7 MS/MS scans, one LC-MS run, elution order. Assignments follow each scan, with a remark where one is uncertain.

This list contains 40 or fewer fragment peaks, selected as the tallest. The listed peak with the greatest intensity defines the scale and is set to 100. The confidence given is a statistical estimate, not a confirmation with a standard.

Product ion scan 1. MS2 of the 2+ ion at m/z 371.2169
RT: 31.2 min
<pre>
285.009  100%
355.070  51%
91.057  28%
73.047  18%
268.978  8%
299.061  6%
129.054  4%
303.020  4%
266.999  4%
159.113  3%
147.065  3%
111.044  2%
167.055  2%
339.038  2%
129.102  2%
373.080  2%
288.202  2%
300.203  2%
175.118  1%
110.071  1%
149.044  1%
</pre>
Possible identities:
- SVTAVHK [0.40]
- anything else [0.60]
Labelled peaks: 159.113 [a2], 129.102 [y1-H2O], 110.071 [immonium H]

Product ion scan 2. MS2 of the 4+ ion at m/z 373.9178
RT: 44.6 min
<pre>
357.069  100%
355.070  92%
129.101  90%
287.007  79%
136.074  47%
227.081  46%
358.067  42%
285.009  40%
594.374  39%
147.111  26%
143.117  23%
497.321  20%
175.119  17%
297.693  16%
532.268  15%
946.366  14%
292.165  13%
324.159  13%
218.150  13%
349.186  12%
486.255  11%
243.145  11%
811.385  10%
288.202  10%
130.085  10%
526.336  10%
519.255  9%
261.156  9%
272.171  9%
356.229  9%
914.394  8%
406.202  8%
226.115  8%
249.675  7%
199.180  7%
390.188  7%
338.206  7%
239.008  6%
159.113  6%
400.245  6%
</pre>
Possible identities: unknown

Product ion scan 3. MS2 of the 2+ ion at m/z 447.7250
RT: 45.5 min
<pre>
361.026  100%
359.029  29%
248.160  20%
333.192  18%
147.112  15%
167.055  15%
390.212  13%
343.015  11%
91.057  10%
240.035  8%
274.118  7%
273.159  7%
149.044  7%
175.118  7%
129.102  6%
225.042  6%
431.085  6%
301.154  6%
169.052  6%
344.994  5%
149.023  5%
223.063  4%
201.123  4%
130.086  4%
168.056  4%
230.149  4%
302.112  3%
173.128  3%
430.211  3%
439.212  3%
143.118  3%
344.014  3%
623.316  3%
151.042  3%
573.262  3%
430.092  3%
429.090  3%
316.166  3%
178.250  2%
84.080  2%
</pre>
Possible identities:
- DREATFR [0.70]
- anything else [0.30]
Labelled peaks: 390.212 [y6^2], 175.118 [y1], 439.212 [p-NH3^2], 623.316 [y5], 573.262 [b5]

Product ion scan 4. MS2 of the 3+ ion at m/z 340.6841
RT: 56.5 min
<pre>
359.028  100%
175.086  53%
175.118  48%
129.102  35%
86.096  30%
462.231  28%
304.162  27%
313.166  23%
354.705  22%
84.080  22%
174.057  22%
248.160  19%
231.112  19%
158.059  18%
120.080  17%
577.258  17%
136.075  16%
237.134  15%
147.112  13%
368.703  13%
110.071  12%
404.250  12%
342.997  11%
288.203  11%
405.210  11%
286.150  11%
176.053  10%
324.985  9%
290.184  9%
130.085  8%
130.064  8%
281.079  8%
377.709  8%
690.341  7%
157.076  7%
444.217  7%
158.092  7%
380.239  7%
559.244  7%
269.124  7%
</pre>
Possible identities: no peptide assigned

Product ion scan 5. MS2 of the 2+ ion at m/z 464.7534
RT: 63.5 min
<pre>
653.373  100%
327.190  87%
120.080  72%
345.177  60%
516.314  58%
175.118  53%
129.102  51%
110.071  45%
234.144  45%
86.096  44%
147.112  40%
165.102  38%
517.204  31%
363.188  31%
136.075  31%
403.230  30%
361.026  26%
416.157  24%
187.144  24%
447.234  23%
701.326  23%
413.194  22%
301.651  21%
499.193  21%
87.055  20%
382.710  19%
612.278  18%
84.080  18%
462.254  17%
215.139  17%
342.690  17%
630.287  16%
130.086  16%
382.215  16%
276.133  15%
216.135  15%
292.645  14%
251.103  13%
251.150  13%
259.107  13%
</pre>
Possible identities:
- FQHLLDR [0.50]
- anything else [0.50]
Labelled peaks: 653.373 [y5], 327.190 [y5^2], 120.080 [immonium F], 516.314 [y4], 175.118 [y1], 110.071 [immonium H], 86.096 [immonium L/I], 403.230 [y3], 413.194 [b3], 382.710 [y6-NH3^2], 382.215 [y6-H2O^2], 276.133 [b2], 251.150 [internal-HL], 259.107 [b2-NH3]

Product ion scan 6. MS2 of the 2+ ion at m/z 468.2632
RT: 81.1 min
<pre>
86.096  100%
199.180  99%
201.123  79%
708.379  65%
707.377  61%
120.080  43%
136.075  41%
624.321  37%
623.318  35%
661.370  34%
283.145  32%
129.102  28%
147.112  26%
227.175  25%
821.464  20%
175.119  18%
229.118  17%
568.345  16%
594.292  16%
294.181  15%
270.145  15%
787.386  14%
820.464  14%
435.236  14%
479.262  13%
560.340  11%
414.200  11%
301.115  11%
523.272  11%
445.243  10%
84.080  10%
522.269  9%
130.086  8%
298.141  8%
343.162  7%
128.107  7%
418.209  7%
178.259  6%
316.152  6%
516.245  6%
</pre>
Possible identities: none found

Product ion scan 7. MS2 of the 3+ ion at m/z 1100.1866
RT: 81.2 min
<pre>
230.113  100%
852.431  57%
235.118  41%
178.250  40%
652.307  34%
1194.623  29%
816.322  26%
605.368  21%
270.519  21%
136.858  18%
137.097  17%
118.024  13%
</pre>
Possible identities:
- TQVPHVYTM[+15.9949]SPTKEEMTQNEVSITC[+71.0371]MVK [0.30]
- TQVPHVYTMSPTKEEM[+15.9949]TQNEVSITC[+71.0371]MVK [0.30]
- anything else [0.40]
Localization is not certain.
Labelled peaks (first sequence): 230.113 [b2], 852.431 [y7], 235.118 [internal-PH], 652.307 [y5]

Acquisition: The protease used was trypsin. The data were collected using HCD fragmentation.